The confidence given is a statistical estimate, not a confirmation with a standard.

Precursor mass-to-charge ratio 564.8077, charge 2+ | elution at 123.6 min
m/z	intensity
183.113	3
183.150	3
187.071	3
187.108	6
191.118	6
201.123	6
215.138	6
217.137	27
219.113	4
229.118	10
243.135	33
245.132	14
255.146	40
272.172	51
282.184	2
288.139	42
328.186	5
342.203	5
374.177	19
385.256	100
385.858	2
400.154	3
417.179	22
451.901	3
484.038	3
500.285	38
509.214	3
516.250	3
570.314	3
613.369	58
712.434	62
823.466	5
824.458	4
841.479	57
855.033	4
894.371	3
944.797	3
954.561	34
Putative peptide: ESIWEVLPR (prob. 80%)
Assigned peaks: y2 272.172 | y3 385.256 | y5 613.369 | y8(2+) 500.285 | b4 516.250 | y2-NH3 255.146 | internal SI-H2O 183.113 | internal SI 201.123 | internal EV 229.118 | internal EVL 342.203

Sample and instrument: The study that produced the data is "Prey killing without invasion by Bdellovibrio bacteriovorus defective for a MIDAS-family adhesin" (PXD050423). Peptides were produced with trypsin as the protease. Mass spectrometer: Q Exactive. Fragmentation method: HCD.